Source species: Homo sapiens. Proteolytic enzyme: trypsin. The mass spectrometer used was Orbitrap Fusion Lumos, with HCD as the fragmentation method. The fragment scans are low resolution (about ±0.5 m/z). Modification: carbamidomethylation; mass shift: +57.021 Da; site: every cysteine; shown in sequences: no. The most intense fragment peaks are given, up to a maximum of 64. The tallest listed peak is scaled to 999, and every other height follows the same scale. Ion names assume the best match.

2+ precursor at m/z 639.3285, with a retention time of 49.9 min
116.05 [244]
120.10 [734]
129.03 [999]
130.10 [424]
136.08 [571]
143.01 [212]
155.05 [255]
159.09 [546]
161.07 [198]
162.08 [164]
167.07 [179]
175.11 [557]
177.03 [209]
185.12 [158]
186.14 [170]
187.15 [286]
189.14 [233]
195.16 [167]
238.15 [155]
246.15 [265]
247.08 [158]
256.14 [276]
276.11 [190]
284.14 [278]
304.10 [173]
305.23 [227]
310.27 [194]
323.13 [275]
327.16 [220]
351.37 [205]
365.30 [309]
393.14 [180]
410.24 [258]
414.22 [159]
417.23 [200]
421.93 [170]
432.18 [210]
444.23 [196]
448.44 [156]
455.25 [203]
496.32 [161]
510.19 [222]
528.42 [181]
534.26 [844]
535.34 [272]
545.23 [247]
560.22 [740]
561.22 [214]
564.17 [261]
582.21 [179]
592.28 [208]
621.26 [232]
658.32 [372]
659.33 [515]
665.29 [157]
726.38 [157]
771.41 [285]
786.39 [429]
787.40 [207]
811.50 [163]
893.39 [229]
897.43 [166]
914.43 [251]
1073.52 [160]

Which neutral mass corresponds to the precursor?
Neutral mass: 1276.642 Da; formula: (m/z − 1.00728) × 2.

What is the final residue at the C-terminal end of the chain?
R, that is, arginine.

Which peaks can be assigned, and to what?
[(175.11, "y1"), (304.10, "y2"), (417.23, "y3"), (545.23, "y4"), (658.32, "y5"), (786.39, "y6"), (914.43, "y7"), (897.43, "y7-NH3"), (120.10, "F immonium"), (787.40, "y6 isotope")]

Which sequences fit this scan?
ESFQQLQLER, 99%